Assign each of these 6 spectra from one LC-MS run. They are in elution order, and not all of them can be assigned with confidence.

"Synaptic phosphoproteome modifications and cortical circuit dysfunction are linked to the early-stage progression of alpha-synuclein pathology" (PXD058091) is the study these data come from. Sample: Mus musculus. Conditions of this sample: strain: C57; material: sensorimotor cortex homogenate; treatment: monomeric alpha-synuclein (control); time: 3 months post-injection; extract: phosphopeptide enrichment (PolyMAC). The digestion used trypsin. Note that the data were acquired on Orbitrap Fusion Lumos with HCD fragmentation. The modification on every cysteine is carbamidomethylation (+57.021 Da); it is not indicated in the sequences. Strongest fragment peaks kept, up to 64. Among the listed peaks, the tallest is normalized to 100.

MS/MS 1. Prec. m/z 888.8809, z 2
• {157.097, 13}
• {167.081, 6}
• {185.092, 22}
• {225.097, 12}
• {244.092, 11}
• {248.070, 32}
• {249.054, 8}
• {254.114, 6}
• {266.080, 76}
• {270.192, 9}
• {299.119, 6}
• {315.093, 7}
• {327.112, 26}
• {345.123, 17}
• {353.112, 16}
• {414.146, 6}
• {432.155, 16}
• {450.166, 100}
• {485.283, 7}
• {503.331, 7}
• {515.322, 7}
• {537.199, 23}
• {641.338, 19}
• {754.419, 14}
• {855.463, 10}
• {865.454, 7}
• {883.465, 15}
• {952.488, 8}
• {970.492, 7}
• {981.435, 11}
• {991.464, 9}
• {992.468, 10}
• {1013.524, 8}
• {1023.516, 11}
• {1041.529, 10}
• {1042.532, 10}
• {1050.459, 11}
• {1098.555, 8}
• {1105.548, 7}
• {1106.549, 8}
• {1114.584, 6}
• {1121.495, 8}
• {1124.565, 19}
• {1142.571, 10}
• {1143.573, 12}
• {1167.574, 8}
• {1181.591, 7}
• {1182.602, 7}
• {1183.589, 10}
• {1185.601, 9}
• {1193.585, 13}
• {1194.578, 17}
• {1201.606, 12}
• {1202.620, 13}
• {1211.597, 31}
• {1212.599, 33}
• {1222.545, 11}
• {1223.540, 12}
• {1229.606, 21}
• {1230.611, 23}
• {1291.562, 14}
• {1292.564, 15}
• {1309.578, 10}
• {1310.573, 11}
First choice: RLSQS[+79.9663]SLESATSPSCS (confidence 50%); or RLSQSS[+79.9663]LESATSPSCS (confidence 45%)
Labelled peaks for the leading candidate: internal SP-CO at 157.097; internal SP-H2O at 167.081; internal SP at 185.092; y2-H2O at 248.070; y2 at 266.080; b2 at 270.192; internal PSC-H2O at 327.112; internal PSC at 345.123; y3 at 353.112; y4-H2O at 432.155; y4 at 450.166; b4 at 485.283; y5 at 537.199; b6-H3PO4 at 641.338; b7-H3PO4 at 754.419; b8-H3PO4 at 883.465; b9-H3PO4 at 970.492; b8 at 981.435; b10-H3PO4 at 1041.529; b10-H3PO4 13C at 1042.532; b9-H2O at 1050.459; b10-H2O at 1121.495; b11-H3PO4 at 1142.571; b11-H3PO4 13C at 1143.573; b11-H2O at 1222.545; b11-NH3 at 1223.540; b12-H3PO4 at 1229.606; b12-H3PO4 13C at 1230.611; b12-H2O at 1309.578; b12-NH3 at 1310.573

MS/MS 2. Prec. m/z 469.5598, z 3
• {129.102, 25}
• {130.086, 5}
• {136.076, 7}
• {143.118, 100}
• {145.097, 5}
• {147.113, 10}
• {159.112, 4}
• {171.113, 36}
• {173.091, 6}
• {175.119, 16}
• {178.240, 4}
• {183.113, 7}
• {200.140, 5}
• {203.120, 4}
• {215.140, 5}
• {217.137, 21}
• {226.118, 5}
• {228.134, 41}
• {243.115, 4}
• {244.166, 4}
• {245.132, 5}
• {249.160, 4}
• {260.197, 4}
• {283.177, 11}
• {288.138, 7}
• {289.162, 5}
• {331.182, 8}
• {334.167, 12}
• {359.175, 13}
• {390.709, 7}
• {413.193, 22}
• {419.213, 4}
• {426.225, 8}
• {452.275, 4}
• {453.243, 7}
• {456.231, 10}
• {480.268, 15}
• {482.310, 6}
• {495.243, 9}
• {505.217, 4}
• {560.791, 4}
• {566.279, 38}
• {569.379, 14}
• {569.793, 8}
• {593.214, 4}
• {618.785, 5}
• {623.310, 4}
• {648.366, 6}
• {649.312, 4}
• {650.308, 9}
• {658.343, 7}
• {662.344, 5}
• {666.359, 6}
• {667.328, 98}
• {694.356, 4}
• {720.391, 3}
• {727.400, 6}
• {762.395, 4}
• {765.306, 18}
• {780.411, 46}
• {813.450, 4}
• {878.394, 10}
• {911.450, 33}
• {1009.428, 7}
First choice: AVAGVMITAS[+79.9663]HNR (confidence 99%)
Labelled peaks: a2 at 143.118; internal TA-CO at 145.097; b2 at 171.113; internal TA at 173.091; y1 at 175.119; internal IT at 215.140; internal MI-CO at 217.137; internal VAG at 228.134; internal MI at 245.132; internal GVM at 288.138; y2 at 289.162; y6-H3PO4(2+) at 334.167; internal AGVM at 359.175; y7-H3PO4(2+) at 390.709; y3 at 426.225; y8-H3PO4(2+) at 456.231; y4-H3PO4 at 495.243; y8(2+) at 505.217; y5-H3PO4 at 566.279; y11-H3PO4(2+) at 569.793; y4 at 593.214; y11(2+) at 618.785; y6-H3PO4 at 667.328; y6 at 765.306; y7-H3PO4 at 780.411; y7 at 878.394; y8-H3PO4 at 911.450; y8 at 1009.428

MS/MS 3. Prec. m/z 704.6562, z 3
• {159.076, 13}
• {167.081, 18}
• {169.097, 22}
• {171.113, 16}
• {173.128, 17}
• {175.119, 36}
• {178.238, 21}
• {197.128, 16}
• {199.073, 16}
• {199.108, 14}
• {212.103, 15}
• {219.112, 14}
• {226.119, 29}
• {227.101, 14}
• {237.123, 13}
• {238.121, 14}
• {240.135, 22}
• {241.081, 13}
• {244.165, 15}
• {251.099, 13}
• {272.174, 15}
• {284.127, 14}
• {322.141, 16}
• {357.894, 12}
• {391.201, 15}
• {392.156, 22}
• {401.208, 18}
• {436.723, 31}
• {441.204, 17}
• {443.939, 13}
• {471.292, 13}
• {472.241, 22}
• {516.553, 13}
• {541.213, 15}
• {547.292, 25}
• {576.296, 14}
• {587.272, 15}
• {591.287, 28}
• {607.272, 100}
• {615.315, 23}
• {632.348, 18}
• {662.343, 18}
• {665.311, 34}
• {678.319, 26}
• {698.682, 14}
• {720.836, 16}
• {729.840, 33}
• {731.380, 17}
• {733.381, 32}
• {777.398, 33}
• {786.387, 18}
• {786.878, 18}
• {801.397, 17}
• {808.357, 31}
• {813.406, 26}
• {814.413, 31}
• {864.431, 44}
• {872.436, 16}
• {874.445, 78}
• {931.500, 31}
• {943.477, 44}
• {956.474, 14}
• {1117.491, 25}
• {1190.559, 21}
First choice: [-17.0265]-QGGSPMIEGVDDAKEMAHTR (confidence 90%)
Labelled peaks: y1 at 175.119; b5-H2O at 392.156; y7(2+) at 436.723; y8(2+) at 472.241; b6 at 541.213; y10(2+) at 587.272; y5 at 615.315; y12(2+) at 665.311; y13-H2O(2+) at 720.836; y13(2+) at 729.840; y14(2+) at 786.387; y7 at 872.436; y8 at 943.477

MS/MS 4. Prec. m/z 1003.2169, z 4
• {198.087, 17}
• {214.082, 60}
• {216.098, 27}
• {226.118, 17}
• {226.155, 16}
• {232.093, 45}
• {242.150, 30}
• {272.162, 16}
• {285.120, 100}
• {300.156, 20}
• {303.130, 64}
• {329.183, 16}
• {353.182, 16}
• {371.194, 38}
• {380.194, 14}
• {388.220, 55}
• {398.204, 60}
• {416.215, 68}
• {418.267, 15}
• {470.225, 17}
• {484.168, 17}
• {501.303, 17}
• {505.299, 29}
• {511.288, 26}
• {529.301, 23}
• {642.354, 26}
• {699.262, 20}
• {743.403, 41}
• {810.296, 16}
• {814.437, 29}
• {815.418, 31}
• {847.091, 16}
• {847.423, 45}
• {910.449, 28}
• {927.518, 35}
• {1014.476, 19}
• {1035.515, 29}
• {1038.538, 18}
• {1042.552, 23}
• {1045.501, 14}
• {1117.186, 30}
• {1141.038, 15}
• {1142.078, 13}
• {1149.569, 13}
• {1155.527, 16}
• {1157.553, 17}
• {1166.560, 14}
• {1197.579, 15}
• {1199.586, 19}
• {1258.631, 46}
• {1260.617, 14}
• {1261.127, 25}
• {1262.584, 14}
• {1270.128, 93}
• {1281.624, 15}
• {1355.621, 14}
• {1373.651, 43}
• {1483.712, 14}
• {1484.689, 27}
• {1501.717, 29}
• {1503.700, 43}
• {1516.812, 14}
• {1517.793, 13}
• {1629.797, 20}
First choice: SGSALLQSQS[+79.9663]STEDPKDEPTELKQDSEDLATHSSALK (confidence 30%); or SGSALLQSQSS[+79.9663]TEDPKDEPTELKQDSEDLATHSSALK (confidence 25%); or SGSALLQS[+79.9663]QSSTEDPKDEPTELKQDSEDLATHSSALK (confidence 25%); or SGSALLQSQSST[+79.9663]EDPKDEPTELKQDSEDLATHSSALK (confidence 15%)
Labelled peaks for the leading candidate: internal QS-H2O at 198.087; b3-H2O at 214.082; internal QS at 216.098; internal PK at 226.155; b3 at 232.093; internal LQ at 242.150; internal SAL at 272.162; b4-H2O at 285.120; internal DLA at 300.156; b4 at 303.130; internal LQS at 329.183; a5 at 388.220; b5-H2O at 398.204; b5 at 416.215; y4 at 418.267; internal EDPK at 470.225; a6 at 501.303; y5 at 505.299; b6-H2O at 511.288; b6 at 529.301; y6 at 642.354; y7 at 743.403; y8 at 814.437; y15(2+) at 815.418; y23(3+) at 847.091; y23(3+) 13C at 847.423; y9 at 927.518; y19(2+) at 1035.515; y10 at 1042.552; y21(2+) at 1157.553; y12 at 1258.631; y23-H2O(2+) at 1261.127; y23(2+) at 1270.128; y13-H2O at 1355.621; y13 at 1373.651; y14-H2O at 1483.712; y14-NH3 at 1484.689; y14 at 1501.717; y15 at 1629.797

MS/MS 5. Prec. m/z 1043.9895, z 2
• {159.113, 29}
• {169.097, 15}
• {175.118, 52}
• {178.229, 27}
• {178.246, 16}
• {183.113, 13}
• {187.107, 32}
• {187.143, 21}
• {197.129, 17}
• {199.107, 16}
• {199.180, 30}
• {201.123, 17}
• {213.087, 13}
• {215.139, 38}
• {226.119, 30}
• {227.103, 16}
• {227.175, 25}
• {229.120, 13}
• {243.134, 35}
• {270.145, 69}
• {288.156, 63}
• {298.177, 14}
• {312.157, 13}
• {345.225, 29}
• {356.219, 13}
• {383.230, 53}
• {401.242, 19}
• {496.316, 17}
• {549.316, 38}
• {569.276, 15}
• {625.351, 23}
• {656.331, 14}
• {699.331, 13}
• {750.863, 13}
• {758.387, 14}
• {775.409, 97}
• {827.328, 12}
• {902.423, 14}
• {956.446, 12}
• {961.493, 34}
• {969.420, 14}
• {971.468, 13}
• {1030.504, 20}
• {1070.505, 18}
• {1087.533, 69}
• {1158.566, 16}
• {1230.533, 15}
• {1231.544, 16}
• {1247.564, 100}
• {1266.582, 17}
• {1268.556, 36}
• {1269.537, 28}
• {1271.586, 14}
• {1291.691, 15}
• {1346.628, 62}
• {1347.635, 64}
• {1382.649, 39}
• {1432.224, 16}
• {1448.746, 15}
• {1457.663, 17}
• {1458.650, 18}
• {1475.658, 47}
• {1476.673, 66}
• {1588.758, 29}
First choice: SVTLLEVCGS[+79.9663]WPEGFGLR (confidence 99%)
Labelled peaks: a2 at 159.113; b2-H2O at 169.097; y1 at 175.118; internal VT-H2O at 183.113; b2 at 187.107; internal TL-CO at 187.143; internal TL-H2O at 197.129; internal PE-CO at 199.107; internal LL-CO at 199.180; internal VT at 201.123; internal TL at 215.139; internal PE at 227.103; internal LL at 227.175; internal EV at 229.120; internal LE at 243.134; b3-H2O at 270.145; b3 at 288.156; y3 at 345.225; internal LLE at 356.219; b4-H2O at 383.230; b4 at 401.242; b5-H2O at 496.316; y5 at 549.316; b6-H2O at 625.351; y7-NH3 at 758.387; y7 at 775.409; y8 at 961.493; y9-H3PO4 at 1030.504; y10-H3PO4 at 1087.533; y11-H3PO4 at 1247.564; y12-H3PO4 at 1346.628; y12-H3PO4 13C at 1347.635; y13-H3PO4 at 1475.658; y13-H3PO4 13C at 1476.673; y14-H3PO4 at 1588.758

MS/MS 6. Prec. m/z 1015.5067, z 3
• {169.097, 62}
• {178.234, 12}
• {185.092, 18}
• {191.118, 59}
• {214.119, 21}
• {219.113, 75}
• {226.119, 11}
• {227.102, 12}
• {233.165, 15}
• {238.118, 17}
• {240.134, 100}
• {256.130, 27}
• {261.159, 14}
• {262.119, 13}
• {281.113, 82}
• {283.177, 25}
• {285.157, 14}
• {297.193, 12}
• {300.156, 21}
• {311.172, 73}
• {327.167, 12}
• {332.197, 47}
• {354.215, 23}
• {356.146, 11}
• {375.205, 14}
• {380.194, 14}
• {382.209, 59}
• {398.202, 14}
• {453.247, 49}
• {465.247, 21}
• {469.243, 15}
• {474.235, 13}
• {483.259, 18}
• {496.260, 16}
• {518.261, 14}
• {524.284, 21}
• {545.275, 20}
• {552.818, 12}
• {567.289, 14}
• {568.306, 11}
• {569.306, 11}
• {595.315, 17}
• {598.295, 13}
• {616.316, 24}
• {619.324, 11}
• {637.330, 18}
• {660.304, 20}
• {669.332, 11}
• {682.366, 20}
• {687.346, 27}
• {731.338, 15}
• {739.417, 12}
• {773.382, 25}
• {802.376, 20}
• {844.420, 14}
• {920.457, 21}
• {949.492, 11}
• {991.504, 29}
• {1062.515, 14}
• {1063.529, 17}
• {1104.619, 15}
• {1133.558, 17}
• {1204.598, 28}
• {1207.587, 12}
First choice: ICKPLHELIMQLLEET[+79.9663]PEEKQTTIA (confidence 50%); or ICKPLHELIMQLLEETPEEKQT[+79.9663]TIA (confidence 5%); or anything else (confidence 45%)
Labelled peaks for the leading candidate: b6(2+) at 375.205; b9(2+) at 552.818; b11(2+) at 682.366; b17(2+) at 1063.529; b9 at 1104.619